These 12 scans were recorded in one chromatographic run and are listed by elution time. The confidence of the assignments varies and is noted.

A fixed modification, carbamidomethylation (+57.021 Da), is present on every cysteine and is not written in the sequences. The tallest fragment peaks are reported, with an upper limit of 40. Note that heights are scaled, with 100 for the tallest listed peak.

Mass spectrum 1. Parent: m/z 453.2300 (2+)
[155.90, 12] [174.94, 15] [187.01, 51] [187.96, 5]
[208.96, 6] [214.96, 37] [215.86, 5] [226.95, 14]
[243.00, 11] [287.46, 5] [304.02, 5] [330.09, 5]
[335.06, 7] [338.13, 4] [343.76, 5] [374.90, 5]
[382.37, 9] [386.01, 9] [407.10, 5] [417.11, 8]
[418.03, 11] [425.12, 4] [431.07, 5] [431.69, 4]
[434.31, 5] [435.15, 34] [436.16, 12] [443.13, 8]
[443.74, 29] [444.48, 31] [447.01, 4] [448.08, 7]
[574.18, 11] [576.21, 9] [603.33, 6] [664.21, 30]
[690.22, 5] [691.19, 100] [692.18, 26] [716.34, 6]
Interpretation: TIDQLCR
Certainty: secure
Alternatives: n/a
Monoisotopic mass: 904.4437 Da | Residues whose order the peaks leave open: T1-I2
Fragment matches:
174.94  y1
187.01  a2
214.96  b2
330.09  b3
335.06  y2
431.07  y3-NH3
444.48  prec-H2O++
448.08  y3
576.21  y4
691.19  y5
692.18  y5 isotope

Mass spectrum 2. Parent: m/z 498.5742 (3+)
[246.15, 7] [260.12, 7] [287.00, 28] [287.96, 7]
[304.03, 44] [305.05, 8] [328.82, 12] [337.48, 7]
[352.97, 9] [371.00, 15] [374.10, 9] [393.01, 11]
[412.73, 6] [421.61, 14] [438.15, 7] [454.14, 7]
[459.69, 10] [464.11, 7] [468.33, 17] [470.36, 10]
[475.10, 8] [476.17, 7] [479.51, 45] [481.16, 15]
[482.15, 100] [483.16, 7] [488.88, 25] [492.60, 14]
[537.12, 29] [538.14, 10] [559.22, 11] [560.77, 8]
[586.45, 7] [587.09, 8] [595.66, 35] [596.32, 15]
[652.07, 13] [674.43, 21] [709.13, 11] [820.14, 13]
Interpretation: LYDSEGTPAWQAR
Certainty: favoured
Alternatives: n/a
Fragment matches:
246.15  y2
374.10  y3 or b3-H2O
492.60  prec-H2O+++
560.77  b10++

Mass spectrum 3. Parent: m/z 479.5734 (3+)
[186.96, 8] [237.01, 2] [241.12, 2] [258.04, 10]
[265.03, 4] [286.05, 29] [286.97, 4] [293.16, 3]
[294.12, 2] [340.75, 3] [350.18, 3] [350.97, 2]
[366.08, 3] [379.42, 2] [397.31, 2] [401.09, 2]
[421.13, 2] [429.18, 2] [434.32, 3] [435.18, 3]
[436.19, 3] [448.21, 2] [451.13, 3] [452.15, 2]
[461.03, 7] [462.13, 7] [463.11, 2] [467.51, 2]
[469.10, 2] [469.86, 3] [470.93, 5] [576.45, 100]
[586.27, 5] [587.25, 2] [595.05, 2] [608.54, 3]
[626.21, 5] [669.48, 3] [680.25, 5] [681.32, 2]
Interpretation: VWPNEMPADLHK
Certainty: secure
Alternatives: n/a
Monoisotopic mass: 1435.6918 Da | Residues whose order the peaks leave open: P3-N4, P7-K12
Fragment matches:
258.04  a2
286.05  b2
340.75  y6++
470.93  y8++
576.45  y10++
626.21  b5
669.48  y11++
680.25  y6
681.32  y6 isotope

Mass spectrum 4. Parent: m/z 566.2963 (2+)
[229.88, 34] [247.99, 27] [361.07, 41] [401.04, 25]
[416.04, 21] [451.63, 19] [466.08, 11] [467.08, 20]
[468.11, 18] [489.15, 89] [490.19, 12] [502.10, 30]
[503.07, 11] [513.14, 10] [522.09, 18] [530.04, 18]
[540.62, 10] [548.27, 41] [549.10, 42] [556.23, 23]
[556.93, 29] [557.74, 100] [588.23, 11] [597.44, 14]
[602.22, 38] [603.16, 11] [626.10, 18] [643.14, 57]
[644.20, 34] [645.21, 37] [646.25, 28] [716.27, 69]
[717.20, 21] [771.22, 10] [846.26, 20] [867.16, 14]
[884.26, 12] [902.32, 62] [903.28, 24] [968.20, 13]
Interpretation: DNWNIQLTK
Certainty: secure
Alternatives: n/a
Monoisotopic mass: 1130.5720 Da | Residues whose order the peaks leave open: D1-N2, T8-K9
Fragment matches:
229.88  b2
247.99  y2
361.07  y3
416.04  b3
451.63  y7++
489.15  y4
490.19  y4 isotope
502.10  a4
530.04  b4
602.22  y5
603.16  y5 isotope
626.10  b5-NH3
643.14  b5
716.27  y6
717.20  y6 isotope
771.22  b6
867.16  b7-NH3
884.26  b7
902.32  y7
903.28  y7 isotope
968.20  b8-NH3

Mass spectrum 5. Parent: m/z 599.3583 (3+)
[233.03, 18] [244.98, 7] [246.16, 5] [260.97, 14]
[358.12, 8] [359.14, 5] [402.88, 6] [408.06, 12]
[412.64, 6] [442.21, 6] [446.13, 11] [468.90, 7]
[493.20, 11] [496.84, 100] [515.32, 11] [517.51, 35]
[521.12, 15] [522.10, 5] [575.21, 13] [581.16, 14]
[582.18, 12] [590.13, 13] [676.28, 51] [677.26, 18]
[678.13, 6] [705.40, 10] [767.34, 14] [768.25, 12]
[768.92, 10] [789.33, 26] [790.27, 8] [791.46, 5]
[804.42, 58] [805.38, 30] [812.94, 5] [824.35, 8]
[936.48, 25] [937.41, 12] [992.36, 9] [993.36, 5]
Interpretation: GIKLPPVVPAGPNNPLGR
Certainty: probable
Alternatives: n/a
Monoisotopic mass: 1795.0468 Da | Residues whose order the peaks leave open: G1-V7, P9-A10, P12-N14, P15-R18
Fragment matches:
402.88  b8++
412.64  y8++
442.21  y4
496.84  y10++
515.32  b11++
705.40  b7
767.34  y7
804.42  b8
805.38  b8 isotope
824.35  y8
992.36  y10
993.36  y10 isotope

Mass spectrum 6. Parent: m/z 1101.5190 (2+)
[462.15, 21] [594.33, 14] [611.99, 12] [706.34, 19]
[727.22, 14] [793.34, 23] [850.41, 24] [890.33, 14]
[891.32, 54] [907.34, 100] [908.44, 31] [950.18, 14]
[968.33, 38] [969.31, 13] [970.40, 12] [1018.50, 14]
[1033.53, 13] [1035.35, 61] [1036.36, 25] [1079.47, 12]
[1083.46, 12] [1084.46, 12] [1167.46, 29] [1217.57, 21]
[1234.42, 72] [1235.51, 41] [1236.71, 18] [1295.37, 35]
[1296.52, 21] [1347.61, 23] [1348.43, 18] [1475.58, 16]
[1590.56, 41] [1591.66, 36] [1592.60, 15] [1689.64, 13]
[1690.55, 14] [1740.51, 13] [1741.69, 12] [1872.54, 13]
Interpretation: M(ox)DSYVDQLQAQGGSMIMLAK
Certainty: secure
Alternatives: n/a
Monoisotopic mass: 2201.0167 Da | Residues whose order the peaks leave open: M1-Y4, Q9-A10, M15-I16, M17-K20
Fragment matches:
462.15  y4
611.99  b5
706.34  y6
727.22  b6
793.34  y7
850.41  y8
890.33  y9-NH3
907.34  y9
908.44  y9 isotope
950.18  b8-H2O
968.33  b8
969.31  b8 isotope
1035.35  y10
1036.36  y10 isotope
1079.47  b9-NH3
1167.46  b10
1217.57  y12-NH3
1234.42  y12
1235.51  y12 isotope
1295.37  b11
1296.52  b11 isotope
1347.61  y13
1348.43  y13 isotope
1475.58  y14
1590.56  y15
1591.66  y15 isotope
1689.64  y16
1690.55  y16 isotope
1740.51  b16
1741.69  b16 isotope

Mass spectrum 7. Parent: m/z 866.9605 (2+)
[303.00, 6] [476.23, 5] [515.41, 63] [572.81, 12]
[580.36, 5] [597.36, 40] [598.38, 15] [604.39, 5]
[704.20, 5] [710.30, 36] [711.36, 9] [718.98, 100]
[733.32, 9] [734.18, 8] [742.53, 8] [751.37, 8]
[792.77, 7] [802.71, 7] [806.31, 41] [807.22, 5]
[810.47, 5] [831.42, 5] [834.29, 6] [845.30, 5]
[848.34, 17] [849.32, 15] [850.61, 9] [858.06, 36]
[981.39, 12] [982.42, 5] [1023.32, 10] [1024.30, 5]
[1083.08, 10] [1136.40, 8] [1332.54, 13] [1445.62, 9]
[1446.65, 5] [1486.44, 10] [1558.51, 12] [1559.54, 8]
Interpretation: (pyro)-QTFNDDYRIPVLIR
Certainty: secure
Alternatives: n/a
Monoisotopic mass: 1731.8944 Da | Residues whose order the peaks leave open: Q1-D5, Y7-R8, P10-V11, I13-R14
Fragment matches:
515.41  y8++
572.81  y9++
580.36  y5-NH3
597.36  y5
598.38  y5 isotope
704.20  b6
710.30  y6
711.36  y6 isotope
858.06  prec-H2O++
1023.32  b8
1024.30  b8 isotope
1136.40  b9
1332.54  b11
1445.62  b12
1446.65  b12 isotope

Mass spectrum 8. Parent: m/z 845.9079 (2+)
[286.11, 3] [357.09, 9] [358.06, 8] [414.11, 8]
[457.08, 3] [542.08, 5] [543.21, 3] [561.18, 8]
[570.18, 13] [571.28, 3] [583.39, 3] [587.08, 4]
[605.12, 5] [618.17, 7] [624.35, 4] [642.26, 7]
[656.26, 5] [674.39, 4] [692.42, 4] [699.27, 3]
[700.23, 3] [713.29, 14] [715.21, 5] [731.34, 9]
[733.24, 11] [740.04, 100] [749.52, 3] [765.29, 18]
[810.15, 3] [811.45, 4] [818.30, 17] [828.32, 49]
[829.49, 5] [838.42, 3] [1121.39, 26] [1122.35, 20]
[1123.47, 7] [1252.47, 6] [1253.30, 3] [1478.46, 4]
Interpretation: VLPEMPGEWICTMK
Certainty: probable
Alternatives: n/a
Monoisotopic mass: 1689.7929 Da | Residues whose order the peaks leave open: V1-L2, P3-E4, P6-E8, W9-K14
Fragment matches:
542.08  a5
561.18  y9++
570.18  b5
571.28  b5 isotope
740.04  y12++
838.42  y6
1121.39  y9
1122.35  y9 isotope
1252.47  y10
1253.30  y10 isotope
1478.46  y12

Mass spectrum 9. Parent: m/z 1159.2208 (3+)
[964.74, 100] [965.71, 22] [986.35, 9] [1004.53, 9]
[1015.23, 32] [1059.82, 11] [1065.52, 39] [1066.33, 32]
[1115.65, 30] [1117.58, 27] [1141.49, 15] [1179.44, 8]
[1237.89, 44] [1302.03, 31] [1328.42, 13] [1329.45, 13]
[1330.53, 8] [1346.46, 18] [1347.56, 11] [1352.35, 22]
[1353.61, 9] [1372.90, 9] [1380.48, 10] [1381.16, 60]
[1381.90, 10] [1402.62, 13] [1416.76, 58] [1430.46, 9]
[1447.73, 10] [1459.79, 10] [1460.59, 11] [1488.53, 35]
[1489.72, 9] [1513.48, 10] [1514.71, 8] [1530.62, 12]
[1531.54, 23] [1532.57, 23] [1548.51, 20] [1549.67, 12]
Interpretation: DALNSGSAGTEDEVTTPAADNAIAEAAERVTAETK
Certainty: probable
Alternatives: n/a
Monoisotopic mass: 3474.6234 Da | Residues whose order the peaks leave open: D1-L3, N4-S5, G6-G9, E11-D12, E13-V14, P17-A26, A27-K35
Fragment matches:
964.74  y19++
1004.53  y9
1015.23  y20++
1059.82  y32+++
1065.52  y21++
1179.44  y23++
1302.03  y25++
1329.45  b14-NH3
1330.53  b14-NH3 isotope
1346.46  b14
1347.56  b14 isotope
1352.35  y26++
1447.73  b15
1459.79  y14 or y29++
1488.53  y30++
1530.62  b16-H2O
1548.51  b16
1549.67  b16 isotope

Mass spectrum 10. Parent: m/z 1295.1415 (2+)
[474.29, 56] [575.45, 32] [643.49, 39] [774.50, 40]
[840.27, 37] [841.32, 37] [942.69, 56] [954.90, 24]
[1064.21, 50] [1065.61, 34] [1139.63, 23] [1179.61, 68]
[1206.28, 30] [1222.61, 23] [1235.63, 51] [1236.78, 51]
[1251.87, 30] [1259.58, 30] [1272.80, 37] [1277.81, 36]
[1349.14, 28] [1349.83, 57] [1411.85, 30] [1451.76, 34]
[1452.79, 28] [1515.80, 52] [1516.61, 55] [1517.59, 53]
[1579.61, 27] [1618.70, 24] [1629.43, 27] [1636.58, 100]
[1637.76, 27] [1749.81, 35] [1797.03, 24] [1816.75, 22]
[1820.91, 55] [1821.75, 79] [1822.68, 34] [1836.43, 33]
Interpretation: LAAEEGVVALGETGLDYYYTPETK
Certainty: probable
Alternatives: n/a
Monoisotopic mass: 2588.2534 Da | Residues whose order the peaks leave open: L1-V8, G14-L15, D16-Y19, P21-K24
Fragment matches:
474.29  y4
575.45  y5
840.27  b9
1139.63  b12
1179.61  y9
1222.61  b13-H2O
1349.83  y11
1579.61  y13
1618.70  y14-H2O
1636.58  y14
1637.76  y14 isotope
1749.81  y15
1820.91  y16

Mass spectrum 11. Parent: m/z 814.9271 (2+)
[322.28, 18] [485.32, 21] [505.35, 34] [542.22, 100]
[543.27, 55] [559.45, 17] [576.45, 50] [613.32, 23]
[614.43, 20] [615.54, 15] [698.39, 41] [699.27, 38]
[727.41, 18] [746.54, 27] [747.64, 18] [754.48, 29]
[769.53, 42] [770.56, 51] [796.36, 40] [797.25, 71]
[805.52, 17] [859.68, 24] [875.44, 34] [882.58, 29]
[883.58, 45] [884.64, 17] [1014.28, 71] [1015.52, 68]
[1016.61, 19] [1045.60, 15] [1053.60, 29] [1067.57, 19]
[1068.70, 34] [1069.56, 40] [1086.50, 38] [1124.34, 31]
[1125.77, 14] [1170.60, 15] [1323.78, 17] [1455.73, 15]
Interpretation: ALQAEAAVEAVAQAMR
Certainty: probable
Alternatives: n/a
Monoisotopic mass: 1627.8352 Da | Residues whose order the peaks leave open: A1-A6, A7-V8, A10-V11, Q13-A14, M15-R16
Fragment matches:
485.32  a5
505.35  y4
576.45  y5
746.54  y7
754.48  b8
875.44  y8
883.58  b9
884.64  b9 isotope
1045.60  y10
1053.60  b11
1323.78  b14

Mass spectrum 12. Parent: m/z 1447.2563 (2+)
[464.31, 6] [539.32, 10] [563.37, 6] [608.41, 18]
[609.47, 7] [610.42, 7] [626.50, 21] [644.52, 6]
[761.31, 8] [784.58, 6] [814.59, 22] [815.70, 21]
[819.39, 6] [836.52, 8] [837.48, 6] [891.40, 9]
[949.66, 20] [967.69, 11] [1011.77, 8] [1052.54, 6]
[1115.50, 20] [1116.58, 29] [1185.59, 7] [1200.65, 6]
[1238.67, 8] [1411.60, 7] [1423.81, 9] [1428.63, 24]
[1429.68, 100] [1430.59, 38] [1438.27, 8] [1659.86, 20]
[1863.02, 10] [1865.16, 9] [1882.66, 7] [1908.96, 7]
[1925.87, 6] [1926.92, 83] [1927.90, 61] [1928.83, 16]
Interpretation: AATEGTIPLIPGISTVSELM(ox)LGMDYGLK
Certainty: uncertain
Alternatives: AATEGTIPLIPGISTVSELMLGM(ox)DYGLK - outside chance
Fragment matches under the best match:
626.50  b7-H2O
644.52  b7
836.52  b9-H2O
949.66  b10-H2O
967.69  b10
1011.77  y19-H2O++
1116.58  y21-H2O++
1411.60  y27++
1438.27  prec-H2O++
1659.86  y15
1908.96  y18-H2O
1926.92  y18
1927.90  y18 isotope

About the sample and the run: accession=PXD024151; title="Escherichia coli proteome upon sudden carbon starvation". Organism of origin: Escherichia coli. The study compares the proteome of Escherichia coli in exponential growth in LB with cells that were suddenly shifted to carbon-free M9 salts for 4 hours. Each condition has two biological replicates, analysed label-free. Recorded for this sample: material: cells. The protease used was trypsin. The mass spectrometer used was LTQ Orbitrap Elite, with CID as the fragmentation method. Fragments were measured at unit resolution, so match them within 0.5 m/z.